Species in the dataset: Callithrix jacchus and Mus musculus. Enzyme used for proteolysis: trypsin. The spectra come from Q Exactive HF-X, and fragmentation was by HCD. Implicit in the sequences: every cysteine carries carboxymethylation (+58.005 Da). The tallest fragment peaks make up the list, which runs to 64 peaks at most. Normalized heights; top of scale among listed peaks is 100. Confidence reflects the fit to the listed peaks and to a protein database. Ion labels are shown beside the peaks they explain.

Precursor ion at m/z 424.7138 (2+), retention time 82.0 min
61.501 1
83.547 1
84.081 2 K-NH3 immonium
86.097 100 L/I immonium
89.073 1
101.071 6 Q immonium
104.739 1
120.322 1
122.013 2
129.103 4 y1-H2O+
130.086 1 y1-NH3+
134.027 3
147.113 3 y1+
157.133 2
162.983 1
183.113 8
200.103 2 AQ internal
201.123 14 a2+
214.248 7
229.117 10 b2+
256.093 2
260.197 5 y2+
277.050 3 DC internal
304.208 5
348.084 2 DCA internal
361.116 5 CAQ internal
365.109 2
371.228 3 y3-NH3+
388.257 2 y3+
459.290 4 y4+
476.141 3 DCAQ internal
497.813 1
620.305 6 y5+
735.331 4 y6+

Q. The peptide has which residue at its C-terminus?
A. K, that is, lysine.

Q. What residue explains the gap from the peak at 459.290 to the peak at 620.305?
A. The difference is 161.015, which corresponds to cysteine (C) with carboxymethylation, residue mass 161.015.

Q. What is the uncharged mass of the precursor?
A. From (m/z − 1.00728) × 2 we get 847.413 Da.

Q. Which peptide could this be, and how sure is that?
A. LDCAQLK (99%)